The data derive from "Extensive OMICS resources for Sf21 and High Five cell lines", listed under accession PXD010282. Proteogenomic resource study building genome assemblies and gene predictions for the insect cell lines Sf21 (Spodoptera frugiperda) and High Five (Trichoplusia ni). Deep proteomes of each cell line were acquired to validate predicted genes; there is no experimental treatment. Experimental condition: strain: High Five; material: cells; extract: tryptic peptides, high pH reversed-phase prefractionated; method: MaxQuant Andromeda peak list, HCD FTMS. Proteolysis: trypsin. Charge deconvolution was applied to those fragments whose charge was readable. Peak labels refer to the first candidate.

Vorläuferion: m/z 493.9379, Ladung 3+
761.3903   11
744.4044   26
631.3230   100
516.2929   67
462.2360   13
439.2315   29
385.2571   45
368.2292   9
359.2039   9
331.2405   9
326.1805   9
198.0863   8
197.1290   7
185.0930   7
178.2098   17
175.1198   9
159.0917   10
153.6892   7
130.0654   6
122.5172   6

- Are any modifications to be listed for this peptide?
  Modifications to report: none.

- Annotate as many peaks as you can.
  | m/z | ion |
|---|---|
| 175.12 | y1 |
| 185.09 | internal PS |
| 197.13 | internal PV |
| 368.23 | y3-17 |
| 385.26 | y3 |
| 439.23 | b4 |
| 516.29 | y4 |
| 631.32 | y5 |
| 744.40 | y6 |

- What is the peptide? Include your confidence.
  QNPVPSLLDMPIR - 0.99

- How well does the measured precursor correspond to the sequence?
  The computed m/z is 493.9378; the error is therefore +0.2 ppm.